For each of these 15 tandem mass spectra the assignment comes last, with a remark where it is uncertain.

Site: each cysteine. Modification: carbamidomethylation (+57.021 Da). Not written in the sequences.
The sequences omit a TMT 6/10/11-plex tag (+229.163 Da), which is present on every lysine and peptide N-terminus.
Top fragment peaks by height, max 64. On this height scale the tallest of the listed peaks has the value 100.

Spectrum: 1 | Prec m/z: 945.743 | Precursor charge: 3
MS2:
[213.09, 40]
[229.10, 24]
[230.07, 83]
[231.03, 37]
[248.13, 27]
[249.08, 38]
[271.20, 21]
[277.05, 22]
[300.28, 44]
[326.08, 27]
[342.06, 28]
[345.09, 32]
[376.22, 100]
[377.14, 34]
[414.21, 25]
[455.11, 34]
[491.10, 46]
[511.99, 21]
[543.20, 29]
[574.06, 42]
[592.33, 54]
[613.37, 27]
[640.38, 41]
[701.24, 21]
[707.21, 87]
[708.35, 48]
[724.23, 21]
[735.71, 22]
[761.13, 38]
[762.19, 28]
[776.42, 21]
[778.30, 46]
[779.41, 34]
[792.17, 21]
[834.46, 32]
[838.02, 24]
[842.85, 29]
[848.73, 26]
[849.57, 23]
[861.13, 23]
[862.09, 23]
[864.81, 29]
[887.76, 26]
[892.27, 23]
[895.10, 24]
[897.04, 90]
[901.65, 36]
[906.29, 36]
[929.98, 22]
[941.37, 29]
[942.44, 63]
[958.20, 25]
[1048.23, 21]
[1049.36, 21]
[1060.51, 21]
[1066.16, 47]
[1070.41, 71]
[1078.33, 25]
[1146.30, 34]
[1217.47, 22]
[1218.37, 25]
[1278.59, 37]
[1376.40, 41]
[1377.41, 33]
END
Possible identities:
  DS(ph)EGYSESPDLEFEYADTDK (90%)
  DSEGYS(ph)ESPDLEFEYADTDK (5%)
Calculated mass: 2834.2101 Da
Fragment annotation for the first candidate:
345.09 → b1
376.22 → y1
377.14 → y1 13C
414.21 → b2-98
491.10 → y2
511.99 → b2
543.20 → b3-98
592.33 → y3
707.21 → y4
708.35 → y4 13C
778.30 → y5
834.46 → b13-98(2+)
861.13 → b5
941.37 → y6
1060.51 → y16-18(2+)
1070.41 → y7
1146.30 → b8-18
1217.47 → y8
1376.40 → b10
1377.41 → b10 13C

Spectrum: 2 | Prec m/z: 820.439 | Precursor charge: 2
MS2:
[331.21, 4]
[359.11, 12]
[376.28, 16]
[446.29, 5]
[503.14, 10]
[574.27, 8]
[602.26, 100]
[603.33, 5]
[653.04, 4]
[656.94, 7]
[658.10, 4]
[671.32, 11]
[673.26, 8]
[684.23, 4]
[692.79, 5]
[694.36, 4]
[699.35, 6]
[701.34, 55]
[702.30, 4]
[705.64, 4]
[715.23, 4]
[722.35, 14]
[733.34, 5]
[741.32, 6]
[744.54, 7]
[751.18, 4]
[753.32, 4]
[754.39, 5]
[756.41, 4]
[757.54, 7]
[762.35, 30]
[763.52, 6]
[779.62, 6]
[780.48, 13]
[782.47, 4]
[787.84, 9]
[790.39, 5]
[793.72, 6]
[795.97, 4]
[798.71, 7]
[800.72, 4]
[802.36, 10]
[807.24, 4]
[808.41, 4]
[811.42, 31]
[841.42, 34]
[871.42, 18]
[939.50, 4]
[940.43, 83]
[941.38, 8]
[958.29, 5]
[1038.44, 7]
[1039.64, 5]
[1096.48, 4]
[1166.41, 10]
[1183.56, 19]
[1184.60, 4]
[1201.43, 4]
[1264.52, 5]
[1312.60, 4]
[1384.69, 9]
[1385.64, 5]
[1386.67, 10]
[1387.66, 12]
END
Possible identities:
  ESGVVAVS(ph)PEK (99%)
Calculated mass: 1638.8635 Da
Fragment annotation:
331.21 → a1
359.11 → b1
376.28 → y1
446.29 → b2
503.14 → b3
574.27 → a4
602.26 → y3 or b4
671.32 → y4-98
701.34 → b5
702.30 → b5 13C
751.18 → y4-18
754.39 → b6-18
811.42 → parent-18(2+)
841.42 → y6-98
871.42 → b7
939.50 → y6
940.43 → b8-98 or y7-98
1096.48 → y9-98
1166.41 → b10-98
1183.56 → y10-98
1184.60 → y10-98 13C

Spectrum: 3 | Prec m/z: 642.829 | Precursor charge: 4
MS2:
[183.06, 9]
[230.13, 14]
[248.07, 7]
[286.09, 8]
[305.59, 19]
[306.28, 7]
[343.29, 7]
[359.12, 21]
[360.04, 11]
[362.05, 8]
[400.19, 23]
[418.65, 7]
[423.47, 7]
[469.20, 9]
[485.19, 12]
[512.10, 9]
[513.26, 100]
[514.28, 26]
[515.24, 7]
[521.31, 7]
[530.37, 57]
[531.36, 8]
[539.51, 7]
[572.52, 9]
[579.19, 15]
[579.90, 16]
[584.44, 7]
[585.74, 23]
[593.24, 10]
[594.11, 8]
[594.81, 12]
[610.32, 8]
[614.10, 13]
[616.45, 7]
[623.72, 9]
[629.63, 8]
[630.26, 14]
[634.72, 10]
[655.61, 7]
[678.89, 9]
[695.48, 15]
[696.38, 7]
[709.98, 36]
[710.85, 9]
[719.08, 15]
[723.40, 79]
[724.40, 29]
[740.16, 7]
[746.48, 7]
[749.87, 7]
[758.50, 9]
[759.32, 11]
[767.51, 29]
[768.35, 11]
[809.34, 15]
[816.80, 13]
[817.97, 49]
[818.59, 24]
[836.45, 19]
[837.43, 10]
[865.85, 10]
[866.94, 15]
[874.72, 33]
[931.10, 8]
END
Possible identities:
  LGLPLLTDCAQPSRPHGS(ph)PSR (95%)
Calculated mass: 2567.2882 Da
Fragment annotation:
343.29 → b1
359.12 → y3
400.19 → b2
485.19 → y5-98
513.26 → b3
514.28 → b3 13C
530.37 → y10-98(2+)
579.19 → y10(2+)
610.32 → b4
629.63 → y12-98(2+)
678.89 → y12(2+)
709.98 → y13-98(2+) or y20-98(3+)
723.40 → b5
724.40 → b5 13C
749.87 → y13-18(2+)
767.51 → y14-98(2+)
816.80 → y14(2+)
817.97 → y15-98(2+)
836.45 → b6
837.43 → b6 13C
866.94 → y15(2+)
931.10 → y17-98(2+)

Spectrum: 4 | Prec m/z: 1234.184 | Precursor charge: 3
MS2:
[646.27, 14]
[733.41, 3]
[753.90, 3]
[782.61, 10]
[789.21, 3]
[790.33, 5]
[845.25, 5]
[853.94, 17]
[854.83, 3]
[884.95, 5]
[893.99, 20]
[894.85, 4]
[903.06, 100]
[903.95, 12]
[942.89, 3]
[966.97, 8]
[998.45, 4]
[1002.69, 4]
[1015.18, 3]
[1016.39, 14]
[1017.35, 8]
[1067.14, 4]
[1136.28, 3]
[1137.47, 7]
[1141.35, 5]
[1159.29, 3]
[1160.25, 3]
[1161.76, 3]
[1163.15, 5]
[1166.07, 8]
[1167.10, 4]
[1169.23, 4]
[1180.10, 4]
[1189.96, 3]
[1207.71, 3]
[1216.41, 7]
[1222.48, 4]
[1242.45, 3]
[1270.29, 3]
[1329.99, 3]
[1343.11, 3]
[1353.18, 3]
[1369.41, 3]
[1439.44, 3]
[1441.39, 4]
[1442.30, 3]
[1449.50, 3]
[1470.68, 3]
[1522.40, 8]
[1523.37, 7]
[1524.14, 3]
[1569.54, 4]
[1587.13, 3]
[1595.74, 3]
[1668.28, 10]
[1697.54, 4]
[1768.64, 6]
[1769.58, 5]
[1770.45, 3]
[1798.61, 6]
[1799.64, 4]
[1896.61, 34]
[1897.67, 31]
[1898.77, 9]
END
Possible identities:
  LEEGVAS(ph)DEEAEEAQPGSGPS(ph)PEPEGSPPAHPQ (85%)
  LEEGVAS(ph)DEEAEEAQPGS(ph)GPSPEPEGSPPAHPQ (10%)
Calculated mass: 3699.5342 Da
Fragment annotation for the first candidate:
646.27 → y6
782.61 → y15(2+)
790.33 → y8
853.94 → y18-98(2+)
893.99 → y18-18(2+)
903.06 → y18(2+)
966.97 → y19(2+)
998.45 → y10-18
1016.39 → y10
1017.35 → y10 13C
1137.47 → b20-18(2+)
1242.45 → y12
1439.44 → b11
1470.68 → b12-98
1697.54 → b13
1768.64 → b14
1769.58 → b14 13C
1896.61 → b15
1897.67 → b15 13C

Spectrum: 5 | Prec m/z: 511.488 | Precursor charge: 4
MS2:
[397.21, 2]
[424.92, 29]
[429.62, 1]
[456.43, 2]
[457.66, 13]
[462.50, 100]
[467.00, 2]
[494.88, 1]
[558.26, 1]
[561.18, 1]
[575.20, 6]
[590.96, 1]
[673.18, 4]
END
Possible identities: unidentified

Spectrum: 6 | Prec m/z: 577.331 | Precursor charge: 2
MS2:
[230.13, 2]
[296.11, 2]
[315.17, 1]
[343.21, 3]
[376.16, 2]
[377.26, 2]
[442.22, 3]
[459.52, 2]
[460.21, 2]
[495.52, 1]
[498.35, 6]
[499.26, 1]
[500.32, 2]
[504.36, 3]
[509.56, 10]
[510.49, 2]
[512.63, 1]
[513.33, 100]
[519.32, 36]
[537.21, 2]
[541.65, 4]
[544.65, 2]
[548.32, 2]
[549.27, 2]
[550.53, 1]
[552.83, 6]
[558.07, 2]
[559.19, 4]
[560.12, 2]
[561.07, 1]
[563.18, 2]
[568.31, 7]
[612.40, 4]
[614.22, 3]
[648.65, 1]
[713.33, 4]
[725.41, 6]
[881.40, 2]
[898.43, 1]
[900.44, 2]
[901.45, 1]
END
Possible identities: unassigned

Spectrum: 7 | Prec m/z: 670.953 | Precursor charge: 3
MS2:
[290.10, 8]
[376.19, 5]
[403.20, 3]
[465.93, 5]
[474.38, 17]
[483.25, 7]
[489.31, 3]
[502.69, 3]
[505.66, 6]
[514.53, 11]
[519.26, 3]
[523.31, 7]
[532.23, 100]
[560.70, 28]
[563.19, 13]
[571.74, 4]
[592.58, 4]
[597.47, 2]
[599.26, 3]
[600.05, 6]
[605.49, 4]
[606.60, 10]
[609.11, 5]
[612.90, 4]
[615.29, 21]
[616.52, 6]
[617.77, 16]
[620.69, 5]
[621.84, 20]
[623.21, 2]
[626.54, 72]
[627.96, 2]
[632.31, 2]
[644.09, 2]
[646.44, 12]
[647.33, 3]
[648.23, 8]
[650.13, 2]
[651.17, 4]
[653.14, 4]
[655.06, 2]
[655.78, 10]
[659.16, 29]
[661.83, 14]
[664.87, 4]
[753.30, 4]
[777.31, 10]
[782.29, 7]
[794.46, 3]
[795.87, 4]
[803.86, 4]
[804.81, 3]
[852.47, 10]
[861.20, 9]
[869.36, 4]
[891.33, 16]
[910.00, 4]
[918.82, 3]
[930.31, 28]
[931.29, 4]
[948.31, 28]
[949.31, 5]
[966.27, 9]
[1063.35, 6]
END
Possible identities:
  SSDEENGPPSS(ph)PDLDR (95%)
  SSDEENGPPS(ph)SPDLDR (5%)
Calculated mass: 2009.8418 Da
Fragment annotation for the first candidate:
290.10 → y2
376.19 → a2
403.20 → y3
483.25 → y9-98(2+)
519.26 → b3
532.23 → y9(2+)
560.70 → y10(2+)
563.19 → b9-18(2+) or b9-17(2+)
571.74 → b9(2+)
615.29 → y5
617.77 → y11(2+)
648.23 → b4
777.31 → b5
782.29 → y6
852.47 → b14-18(2+)
861.20 → b14(2+)
869.36 → y7
891.33 → b6
918.82 → b15(2+)
930.31 → b7-18
948.31 → b7 or y8-18
966.27 → y8
1063.35 → y9

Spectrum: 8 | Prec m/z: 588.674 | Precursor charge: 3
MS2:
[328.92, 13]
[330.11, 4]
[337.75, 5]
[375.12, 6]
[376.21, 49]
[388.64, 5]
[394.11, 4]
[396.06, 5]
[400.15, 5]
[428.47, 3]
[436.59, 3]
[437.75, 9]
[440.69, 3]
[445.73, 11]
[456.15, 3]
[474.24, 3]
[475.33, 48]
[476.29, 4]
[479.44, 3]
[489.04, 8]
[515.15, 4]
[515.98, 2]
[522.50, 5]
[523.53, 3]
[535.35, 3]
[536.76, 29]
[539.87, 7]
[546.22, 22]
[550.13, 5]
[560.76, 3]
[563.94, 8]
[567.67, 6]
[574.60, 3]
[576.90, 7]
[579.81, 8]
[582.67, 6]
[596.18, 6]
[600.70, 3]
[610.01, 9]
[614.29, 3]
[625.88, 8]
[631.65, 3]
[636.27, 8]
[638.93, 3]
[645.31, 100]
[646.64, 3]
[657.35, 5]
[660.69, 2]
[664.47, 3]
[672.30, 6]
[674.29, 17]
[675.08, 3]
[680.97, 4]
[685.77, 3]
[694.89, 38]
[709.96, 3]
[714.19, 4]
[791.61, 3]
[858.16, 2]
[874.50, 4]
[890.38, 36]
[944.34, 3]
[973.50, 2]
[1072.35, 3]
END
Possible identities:
  SPS(ph)PLVSLQAVK (70%)
  S(ph)PSPLVSLQAVK (30%)
Fragment annotation for the first candidate:
376.21 → y1
437.75 → y6(2+)
445.73 → b6(2+)
475.33 → y2
476.29 → y2 13C
536.76 → b8-18(2+)
546.22 → y3
610.01 → b9(2+)
645.31 → b10(2+)
674.29 → y4
694.89 → b11(2+)
874.50 → y6
890.38 → b6
973.50 → y7

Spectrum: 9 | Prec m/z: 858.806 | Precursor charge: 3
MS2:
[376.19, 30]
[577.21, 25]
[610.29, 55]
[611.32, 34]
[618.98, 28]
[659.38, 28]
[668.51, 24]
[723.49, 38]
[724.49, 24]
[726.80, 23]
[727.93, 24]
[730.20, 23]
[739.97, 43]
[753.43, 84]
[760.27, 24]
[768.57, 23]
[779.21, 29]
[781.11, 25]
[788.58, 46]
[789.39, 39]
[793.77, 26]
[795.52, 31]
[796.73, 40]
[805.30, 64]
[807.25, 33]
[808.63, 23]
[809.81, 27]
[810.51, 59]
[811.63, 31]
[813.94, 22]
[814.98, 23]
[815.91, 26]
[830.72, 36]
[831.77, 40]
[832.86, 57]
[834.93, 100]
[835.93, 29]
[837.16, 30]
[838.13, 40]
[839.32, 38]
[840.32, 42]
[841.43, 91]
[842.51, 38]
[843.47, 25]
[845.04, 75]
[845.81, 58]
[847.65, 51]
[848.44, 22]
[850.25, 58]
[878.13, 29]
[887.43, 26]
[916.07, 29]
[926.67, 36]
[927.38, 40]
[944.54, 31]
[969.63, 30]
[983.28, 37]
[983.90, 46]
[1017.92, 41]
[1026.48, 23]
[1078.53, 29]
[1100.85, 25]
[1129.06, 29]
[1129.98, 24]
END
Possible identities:
  SIRLPET(ph)IDLGALYLSM(ox)K (95%)
Calculated mass: 2573.3946 Da
Fragment annotation:
376.19 → y1
610.29 → y3
618.98 → b9-98(2+)
723.49 → y4
768.57 → a5
788.58 → b12(2+)
845.04 → b13(2+)
926.67 → b14(2+)
983.28 → b15(2+)
1026.48 → b16(2+)

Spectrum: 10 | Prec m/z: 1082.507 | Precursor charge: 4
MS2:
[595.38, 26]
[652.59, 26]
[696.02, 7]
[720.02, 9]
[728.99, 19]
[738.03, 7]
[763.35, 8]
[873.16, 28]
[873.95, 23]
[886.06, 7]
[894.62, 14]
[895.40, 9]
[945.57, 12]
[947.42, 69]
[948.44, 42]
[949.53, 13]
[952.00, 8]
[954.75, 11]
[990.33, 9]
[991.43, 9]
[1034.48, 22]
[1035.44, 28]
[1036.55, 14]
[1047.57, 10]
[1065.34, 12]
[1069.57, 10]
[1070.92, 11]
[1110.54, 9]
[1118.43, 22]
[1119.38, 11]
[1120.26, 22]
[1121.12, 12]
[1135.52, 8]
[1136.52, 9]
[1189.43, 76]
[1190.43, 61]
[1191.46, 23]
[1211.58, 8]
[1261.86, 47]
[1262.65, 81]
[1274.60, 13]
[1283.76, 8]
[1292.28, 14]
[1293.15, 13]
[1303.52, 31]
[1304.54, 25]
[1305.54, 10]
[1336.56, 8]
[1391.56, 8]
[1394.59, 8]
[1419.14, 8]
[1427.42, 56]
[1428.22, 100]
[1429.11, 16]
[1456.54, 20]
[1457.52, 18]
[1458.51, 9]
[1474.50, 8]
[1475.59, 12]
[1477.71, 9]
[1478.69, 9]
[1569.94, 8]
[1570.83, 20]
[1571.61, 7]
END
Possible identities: unassigned

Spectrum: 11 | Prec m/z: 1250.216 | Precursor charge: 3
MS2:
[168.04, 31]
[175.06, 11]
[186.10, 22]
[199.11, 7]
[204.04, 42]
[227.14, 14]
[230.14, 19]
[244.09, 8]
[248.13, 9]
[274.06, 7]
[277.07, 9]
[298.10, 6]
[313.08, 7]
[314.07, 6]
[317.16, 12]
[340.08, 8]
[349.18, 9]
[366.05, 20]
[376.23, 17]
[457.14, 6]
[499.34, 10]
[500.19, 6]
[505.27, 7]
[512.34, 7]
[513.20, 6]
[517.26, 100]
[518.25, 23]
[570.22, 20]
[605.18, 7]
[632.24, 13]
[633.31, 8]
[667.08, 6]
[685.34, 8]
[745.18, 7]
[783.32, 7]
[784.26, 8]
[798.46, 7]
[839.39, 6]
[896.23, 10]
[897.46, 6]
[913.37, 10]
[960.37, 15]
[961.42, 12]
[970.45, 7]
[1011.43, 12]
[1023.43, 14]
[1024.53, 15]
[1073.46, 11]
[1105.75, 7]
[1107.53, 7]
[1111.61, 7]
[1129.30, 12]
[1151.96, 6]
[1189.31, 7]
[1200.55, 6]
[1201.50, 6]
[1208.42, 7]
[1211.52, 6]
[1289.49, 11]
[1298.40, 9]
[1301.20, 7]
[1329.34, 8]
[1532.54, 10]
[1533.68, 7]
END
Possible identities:
  SPSS(ph)DLDTDAEGDDFELLDQSELSQLDPASSR (60%)
  SPS(ph)SDLDTDAEGDDFELLDQSELSQLDPASSR (30%)
  S(ph)PSSDLDTDAEGDDFELLDQSELSQLDPASSR (10%)
Fragment annotation for the first candidate:
175.06 → y1
244.09 → y2-18
317.16 → b1
349.18 → y3
517.26 → y5
518.25 → y5 13C
570.22 → b4-98
632.24 → y6
685.34 → b5-98
745.18 → y7
783.32 → b5
798.46 → b6-98
896.23 → b6
913.37 → b7-98
960.37 → y9
961.42 → y9 13C
1011.43 → b7
1073.46 → y10
1200.55 → b10-98
1289.49 → y12 or b22-98(2+)
1298.40 → b10

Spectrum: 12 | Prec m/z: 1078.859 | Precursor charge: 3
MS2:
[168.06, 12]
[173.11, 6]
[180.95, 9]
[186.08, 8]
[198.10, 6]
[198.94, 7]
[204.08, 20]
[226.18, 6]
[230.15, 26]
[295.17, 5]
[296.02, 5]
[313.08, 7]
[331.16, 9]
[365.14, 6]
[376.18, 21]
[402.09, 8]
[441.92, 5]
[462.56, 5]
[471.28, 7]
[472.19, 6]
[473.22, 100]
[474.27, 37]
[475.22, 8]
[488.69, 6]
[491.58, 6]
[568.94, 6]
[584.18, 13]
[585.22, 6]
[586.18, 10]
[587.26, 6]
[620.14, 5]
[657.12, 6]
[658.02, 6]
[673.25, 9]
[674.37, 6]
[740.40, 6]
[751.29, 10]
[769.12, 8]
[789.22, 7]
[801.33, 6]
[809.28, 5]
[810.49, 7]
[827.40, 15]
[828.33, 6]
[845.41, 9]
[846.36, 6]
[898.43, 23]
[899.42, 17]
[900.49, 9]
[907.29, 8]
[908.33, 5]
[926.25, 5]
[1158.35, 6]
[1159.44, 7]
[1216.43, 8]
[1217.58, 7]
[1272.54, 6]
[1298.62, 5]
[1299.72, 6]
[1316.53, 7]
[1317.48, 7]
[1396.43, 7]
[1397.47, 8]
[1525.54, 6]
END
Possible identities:
  TAS(ph)ISSSPSEGTPTVGSYGCTPQSLPK (85%)
  TASIS(ph)SSPSEGTPTVGSYGCTPQSLPK (5%)
Calculated mass: 3233.5569 Da
Fragment annotation for the first candidate:
331.16 → b1
376.18 → y1
402.09 → b2
471.28 → b3-98
473.22 → y2
474.27 → y2 13C
568.94 → b3
584.18 → b4-98
585.22 → b4-98 13C
586.18 → y3
673.25 → y4
751.29 → b5-18
769.12 → b5
801.33 → y5
845.41 → b7-98
846.36 → b7-98 13C
898.43 → y6
899.42 → y6 13C
1158.35 → b10-98
1159.44 → y8
1216.43 → y9
1272.54 → b23-18(2+)
1316.53 → b12-98
1317.48 → b12-98 13C
1396.43 → b12-18

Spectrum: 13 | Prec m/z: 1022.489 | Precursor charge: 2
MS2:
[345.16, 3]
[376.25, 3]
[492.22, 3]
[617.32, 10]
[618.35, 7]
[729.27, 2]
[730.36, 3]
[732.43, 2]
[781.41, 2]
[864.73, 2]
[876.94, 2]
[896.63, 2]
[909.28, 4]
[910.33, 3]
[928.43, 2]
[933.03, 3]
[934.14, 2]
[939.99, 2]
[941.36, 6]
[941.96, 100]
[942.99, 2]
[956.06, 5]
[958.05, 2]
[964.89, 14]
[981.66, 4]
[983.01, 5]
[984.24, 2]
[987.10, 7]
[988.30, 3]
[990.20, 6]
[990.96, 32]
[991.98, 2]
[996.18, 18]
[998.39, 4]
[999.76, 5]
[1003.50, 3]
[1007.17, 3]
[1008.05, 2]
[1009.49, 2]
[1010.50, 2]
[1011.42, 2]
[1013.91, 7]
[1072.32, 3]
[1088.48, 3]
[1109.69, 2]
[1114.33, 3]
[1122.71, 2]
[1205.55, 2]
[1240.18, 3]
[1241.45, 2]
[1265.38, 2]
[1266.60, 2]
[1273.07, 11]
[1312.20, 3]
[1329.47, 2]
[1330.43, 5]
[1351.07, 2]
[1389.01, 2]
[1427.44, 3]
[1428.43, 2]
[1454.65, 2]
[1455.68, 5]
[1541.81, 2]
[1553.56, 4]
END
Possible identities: unassigned

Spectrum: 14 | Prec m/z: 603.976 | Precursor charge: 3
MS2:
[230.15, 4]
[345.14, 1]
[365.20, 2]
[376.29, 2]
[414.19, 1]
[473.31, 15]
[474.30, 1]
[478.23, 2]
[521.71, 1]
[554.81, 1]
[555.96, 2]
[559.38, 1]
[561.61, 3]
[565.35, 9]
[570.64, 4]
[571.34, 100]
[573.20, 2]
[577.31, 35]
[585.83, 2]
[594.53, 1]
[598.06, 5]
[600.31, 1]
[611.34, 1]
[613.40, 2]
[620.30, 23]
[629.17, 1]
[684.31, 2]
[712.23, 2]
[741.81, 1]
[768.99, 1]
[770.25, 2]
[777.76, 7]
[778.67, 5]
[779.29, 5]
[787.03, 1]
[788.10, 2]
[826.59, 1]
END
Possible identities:
  DLDRPESQS(ph)PK (98%)
Calculated mass: 1808.9075 Da
Fragment annotation:
473.31 → y2
474.30 → y2 13C
570.64 → y8-98(2+)
571.34 → parent-98(3+)
573.20 → b3
585.83 → b8(2+)
598.06 → parent-18(3+)
620.30 → b9-98(2+)

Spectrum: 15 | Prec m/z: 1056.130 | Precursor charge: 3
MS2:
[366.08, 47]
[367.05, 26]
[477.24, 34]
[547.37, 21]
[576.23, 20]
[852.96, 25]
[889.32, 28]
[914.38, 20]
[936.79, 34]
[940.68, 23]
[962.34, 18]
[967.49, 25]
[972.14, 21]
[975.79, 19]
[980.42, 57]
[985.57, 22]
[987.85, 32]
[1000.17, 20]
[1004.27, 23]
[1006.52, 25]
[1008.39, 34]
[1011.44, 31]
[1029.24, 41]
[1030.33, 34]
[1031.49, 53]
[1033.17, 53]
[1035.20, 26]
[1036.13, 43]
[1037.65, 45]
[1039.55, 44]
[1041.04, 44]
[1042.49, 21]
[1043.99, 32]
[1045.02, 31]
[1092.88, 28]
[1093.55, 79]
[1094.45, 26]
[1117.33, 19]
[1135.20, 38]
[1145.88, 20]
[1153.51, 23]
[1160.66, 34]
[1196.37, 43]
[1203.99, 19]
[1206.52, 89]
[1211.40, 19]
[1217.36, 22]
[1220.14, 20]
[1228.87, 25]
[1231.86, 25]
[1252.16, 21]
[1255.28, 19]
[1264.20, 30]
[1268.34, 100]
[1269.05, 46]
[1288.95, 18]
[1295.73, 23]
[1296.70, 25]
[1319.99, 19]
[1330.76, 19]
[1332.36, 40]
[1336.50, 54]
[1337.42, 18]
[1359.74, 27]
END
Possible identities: no peptide assigned

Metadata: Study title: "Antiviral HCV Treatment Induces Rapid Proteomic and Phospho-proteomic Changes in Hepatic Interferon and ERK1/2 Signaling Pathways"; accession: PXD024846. The sample was obtained from Homo sapiens. Mass spectrometer: Orbitrap Fusion. Fragment m/z values are accurate only to about 0.5.